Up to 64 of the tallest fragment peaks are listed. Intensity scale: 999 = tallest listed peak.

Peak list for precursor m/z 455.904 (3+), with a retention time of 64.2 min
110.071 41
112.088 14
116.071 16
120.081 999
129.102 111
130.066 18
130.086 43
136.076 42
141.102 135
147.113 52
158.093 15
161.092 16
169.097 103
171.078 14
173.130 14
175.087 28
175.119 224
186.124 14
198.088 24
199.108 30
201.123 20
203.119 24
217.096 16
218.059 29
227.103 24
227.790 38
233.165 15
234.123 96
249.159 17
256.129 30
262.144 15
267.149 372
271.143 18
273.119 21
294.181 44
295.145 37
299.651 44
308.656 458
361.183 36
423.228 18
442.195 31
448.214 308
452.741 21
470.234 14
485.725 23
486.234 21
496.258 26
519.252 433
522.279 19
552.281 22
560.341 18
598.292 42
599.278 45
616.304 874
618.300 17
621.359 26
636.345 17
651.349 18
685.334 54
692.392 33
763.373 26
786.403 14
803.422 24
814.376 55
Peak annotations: 120.081 immonium F; 129.102 y1-H2O; 234.123 a2; 147.113 y1; 130.086 y1-NH3; 496.258 y9 2+; 803.422 y7; 452.741 y8 2+; 560.341 y5; 262.144 y2; 786.403 y7-NH3
Match: NFLSTNEGKLDK, probability 99%
Formula: C59H96N16O21; Theoretical neutral mass: 1364.6936 Da; Share of listed intensity explained: 26%; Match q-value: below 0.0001; Protein match: Formin-like protein 3 (Fmnl3, Q6ZPF4); Location: 872-883
Looks chimeric with: FFPASADR [z=2] - 175.119 y1; 295.145 b2; 361.183 y3; 448.214 y4; 519.252 y5; 616.304 y6; 763.373 y7

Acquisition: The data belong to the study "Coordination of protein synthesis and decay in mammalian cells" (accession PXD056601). Taxon: Mus musculus. Cleavage enzyme: trypsin. The fragmentation method was HCD, and the measurements were made on Orbitrap Exploris 480.